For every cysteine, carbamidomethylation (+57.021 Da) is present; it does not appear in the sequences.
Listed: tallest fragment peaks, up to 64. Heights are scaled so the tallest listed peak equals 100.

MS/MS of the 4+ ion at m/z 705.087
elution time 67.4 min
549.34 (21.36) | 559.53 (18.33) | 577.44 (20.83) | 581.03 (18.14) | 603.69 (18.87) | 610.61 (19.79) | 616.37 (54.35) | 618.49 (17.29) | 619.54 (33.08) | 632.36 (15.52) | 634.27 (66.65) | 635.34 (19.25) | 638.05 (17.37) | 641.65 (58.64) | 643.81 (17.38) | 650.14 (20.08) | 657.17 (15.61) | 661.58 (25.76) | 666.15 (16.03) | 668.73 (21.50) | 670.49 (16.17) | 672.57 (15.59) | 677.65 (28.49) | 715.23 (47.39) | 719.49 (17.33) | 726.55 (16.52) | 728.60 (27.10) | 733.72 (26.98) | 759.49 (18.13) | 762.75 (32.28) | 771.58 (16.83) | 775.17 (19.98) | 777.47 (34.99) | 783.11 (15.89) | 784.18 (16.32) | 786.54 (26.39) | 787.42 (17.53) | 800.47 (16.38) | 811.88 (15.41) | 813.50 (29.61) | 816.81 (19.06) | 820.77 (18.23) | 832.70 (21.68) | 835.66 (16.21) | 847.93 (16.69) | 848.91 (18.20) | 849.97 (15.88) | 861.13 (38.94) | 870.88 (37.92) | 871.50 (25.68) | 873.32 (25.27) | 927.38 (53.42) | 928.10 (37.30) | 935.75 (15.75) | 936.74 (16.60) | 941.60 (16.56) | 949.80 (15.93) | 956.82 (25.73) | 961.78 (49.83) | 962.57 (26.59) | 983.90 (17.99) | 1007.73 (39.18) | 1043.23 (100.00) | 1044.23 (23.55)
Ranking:
* NDLIHAEEGEDRFVDLCAVGSPFAR (confidence 90%)
Mods: only the fixed ones; Theoretical neutral mass: 2816.3188 Da; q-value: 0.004; Protein: Voltage-dependent N-type calcium channel subunit alpha-1B (Cacna1b, O55017); Position in protein: 426-450; Measured neutral mass: 2816.319 Da
Fragment assignments: y5 (577.44); y6 (634.27); y6 isotope (635.34); b14++ (813.50); b15++ (870.88); b16++ (927.38); b17++ (1007.73); b18++ (1043.23)

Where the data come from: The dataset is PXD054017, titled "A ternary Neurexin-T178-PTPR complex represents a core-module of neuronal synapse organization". Species in the dataset: Mus musculus and Rattus norvegicus. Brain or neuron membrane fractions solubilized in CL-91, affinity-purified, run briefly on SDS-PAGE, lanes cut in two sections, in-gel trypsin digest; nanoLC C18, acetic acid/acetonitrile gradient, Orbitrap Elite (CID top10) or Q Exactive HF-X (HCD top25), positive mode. Experimental condition: material: brain membrane fraction; treatment: affinity purification with anti-NRX1-3; method: Orbitrap Elite, CID top10. Protein cleavage by trypsin. Precursor fragmentation: CID. MS2 resolution: low (0.5 m/z tolerance).